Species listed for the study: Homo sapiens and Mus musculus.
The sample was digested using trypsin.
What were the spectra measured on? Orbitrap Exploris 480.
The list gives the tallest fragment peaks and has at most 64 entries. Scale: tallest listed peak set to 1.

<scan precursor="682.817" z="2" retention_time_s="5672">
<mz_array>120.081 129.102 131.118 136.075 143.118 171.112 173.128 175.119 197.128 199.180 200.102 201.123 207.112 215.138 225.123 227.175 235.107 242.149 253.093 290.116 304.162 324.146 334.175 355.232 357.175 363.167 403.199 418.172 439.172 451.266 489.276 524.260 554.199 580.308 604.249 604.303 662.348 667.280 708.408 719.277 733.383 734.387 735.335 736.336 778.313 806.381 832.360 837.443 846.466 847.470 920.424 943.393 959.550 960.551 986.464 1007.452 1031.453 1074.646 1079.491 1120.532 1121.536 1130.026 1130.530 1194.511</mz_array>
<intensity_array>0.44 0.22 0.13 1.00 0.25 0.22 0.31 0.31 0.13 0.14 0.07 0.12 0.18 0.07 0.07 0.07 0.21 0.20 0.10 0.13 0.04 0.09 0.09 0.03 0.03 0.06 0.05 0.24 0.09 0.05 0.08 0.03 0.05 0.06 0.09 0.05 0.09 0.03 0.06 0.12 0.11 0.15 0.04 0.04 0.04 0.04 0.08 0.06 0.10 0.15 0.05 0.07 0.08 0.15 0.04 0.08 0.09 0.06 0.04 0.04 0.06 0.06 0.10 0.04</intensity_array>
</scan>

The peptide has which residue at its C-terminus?
Phenylalanine (F).

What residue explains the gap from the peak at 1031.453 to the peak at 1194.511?
The spacing comes out at 163.058. That corresponds to tyrosine (Y), residue mass 163.063.

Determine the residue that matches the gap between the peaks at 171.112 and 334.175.
The gap comes to 163.063. The residue that fits is tyrosine (Y), residue mass 163.063.

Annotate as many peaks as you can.
y3 +HDF 418.172
y4 +W 604.249
y5 +D 719.277
y6 +I 832.360
y8 +AQ 1031.453
y9 +Y 1194.511
b2 +VA 171.112
b3 +Y 334.175
y7-NH3 943.393
a2 143.118
QID internal 357.175
YAQ internal 363.167
DWH internal 439.172
DWHD internal 554.199
imm(F) 120.081
imm(Y) 136.075

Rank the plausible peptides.
VAYAQIDWHDF
Assignment confidence: 99%

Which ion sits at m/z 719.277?
The peak at m/z 719.277 is assigned to y5, which represents the last 5 residues (DWHDF), charge 1+.